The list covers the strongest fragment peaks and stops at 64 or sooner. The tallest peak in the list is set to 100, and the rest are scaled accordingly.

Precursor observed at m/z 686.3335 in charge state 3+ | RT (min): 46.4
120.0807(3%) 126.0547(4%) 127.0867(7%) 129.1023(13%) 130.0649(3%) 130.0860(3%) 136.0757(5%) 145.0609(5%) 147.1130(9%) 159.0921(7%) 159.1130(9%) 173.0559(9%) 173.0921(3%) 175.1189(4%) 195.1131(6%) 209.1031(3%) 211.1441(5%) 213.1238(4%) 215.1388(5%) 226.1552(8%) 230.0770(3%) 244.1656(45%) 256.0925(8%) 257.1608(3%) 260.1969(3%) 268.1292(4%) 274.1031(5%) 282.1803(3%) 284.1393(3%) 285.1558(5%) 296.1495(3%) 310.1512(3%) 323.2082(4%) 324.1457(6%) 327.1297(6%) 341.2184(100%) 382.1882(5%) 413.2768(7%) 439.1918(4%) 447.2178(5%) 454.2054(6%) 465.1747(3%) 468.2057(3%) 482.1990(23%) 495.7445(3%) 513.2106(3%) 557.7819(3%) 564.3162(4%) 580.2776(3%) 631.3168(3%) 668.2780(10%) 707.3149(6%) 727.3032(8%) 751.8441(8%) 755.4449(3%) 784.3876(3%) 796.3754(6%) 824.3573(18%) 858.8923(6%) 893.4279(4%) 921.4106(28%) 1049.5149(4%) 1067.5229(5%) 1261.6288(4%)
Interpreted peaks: y_1 at 147.1130 | y_2 at 244.1656 | y_3 at 341.2184 | y_7 at 784.3876 | y_9 at 1067.5229 | y_11 at 1261.6288 | y_11^2 at 631.3168 | b_1 at 173.0559 | b_2 at 274.1031 | b_4 at 482.1990 | b_5 at 668.2780 | b_6 at 796.3754 | b_7 at 893.4279 | b_7^2 at 447.2178 | b_8^2 at 495.7445 | b_12^2 at 751.8441 | b_14^2 at 858.8923 | y_1-18 at 129.1023 | y_1-17 at 130.0860 | y_2-18 at 226.1552 | y_3-18 at 323.2082 | y_9-18 at 1049.5149 | b_2-18 at 256.0925 | b_3-18 at 327.1297 | a_1 at 145.0609 | a_4 at 454.2054 | internal TA at 173.0921 | internal PP at 195.1131 | internal AH at 209.1031 | internal ND at 230.0770 | internal PW at 284.1393 | internal HW-28 at 296.1495 | internal TAH at 310.1512 | internal HW at 324.1457 | internal PWND at 513.2106 | internal PPPWND at 707.3149 | internal PWNDVD at 727.3032 | Imm-W at 159.0921
Assignment: (carb)-ETAHWKPPPWNDVDPPK - 99%
Mods: carbamylation on the N-terminus
Chemical formula: C95H133N25O27
Theoretical neutral mass: 2055.9803 Da
Explained intensity: 71%
Bonds covered: 12 of 16
Measured neutral mass: 2055.979 Da
Order not fixed by the main ion series: A3-H4, P9-W10, N11-D12, V13-D14

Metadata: Sampled organism(s): Homo sapiens. Conditions of this sample: clinical group: histologically normal; time: adult; material: monocytes; extract: basic reversed-phase peptide fractionation; method: basic reversed-phase fractionation, LTQ Orbitrap Elite; fraction: 09. Digestion enzyme: trypsin. Note that fragmentation was by HCD.